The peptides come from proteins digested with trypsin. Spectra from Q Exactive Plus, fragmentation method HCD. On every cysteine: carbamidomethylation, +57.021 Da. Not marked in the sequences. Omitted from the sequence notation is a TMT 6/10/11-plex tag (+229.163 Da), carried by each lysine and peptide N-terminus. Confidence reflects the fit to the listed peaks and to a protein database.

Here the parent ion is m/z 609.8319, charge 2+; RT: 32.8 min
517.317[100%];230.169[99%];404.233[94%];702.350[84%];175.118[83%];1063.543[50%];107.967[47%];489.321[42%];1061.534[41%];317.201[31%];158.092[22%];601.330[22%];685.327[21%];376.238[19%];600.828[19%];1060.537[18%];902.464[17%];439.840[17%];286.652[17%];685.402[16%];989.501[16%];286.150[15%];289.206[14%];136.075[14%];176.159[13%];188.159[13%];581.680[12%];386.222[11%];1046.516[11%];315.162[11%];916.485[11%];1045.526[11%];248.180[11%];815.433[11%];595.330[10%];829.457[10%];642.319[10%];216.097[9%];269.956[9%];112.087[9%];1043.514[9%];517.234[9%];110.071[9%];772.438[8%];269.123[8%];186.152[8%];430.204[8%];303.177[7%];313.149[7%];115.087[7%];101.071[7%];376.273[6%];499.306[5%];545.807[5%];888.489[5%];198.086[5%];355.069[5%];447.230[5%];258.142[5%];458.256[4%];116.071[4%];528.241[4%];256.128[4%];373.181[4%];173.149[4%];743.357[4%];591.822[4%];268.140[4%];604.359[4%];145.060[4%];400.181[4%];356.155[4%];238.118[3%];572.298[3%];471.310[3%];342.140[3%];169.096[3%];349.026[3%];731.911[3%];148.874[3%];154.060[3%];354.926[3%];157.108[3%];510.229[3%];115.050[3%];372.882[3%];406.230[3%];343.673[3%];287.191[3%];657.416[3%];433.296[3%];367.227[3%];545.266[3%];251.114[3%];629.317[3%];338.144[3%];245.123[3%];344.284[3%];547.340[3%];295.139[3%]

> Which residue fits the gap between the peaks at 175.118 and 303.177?
The interval measures 128.059 and matches glutamine (Q), residue mass 128.059.

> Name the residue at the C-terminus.
R = arginine.

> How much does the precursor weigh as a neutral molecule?
A neutral mass of 1217.649 Da follows from (m/z − 1.00728) × 2.

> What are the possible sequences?
  SSIPASGSQR (99%)

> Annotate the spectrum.
101.071 imm Q; 112.087 imm R-NH3; 145.060 internal SG; 157.108 y1-H2O; 158.092 y1-NH3; 169.096 internal PA; 175.118 y1; 198.086 internal SQ-H2O; 216.097 internal SQ; 230.169 cleaved tag; 238.118 internal PAS-H2O; 256.128 internal PAS; 286.150 y2-NH3; 289.206 a1; 303.177 y2; 313.149 internal PASG; 317.201 b1; 373.181 y3-NH3; 376.238 a2; 386.222 b2-H2O; 400.181 internal PASGS; 404.233 b2; 430.204 y4-NH3; 447.230 y4; 489.321 a3; 499.306 b3-H2O; 517.234 y5-NH3; 517.317 b3; 528.241 internal PASGSQ; 600.828 precursor-H2O²⁺; 601.330 precursor-H2O²⁺ isotope; 685.327 y7-NH3; 685.402 b5; 702.350 y7; 772.438 b6; 815.433 y8; 829.457 b7; 902.464 y9; 916.485 b8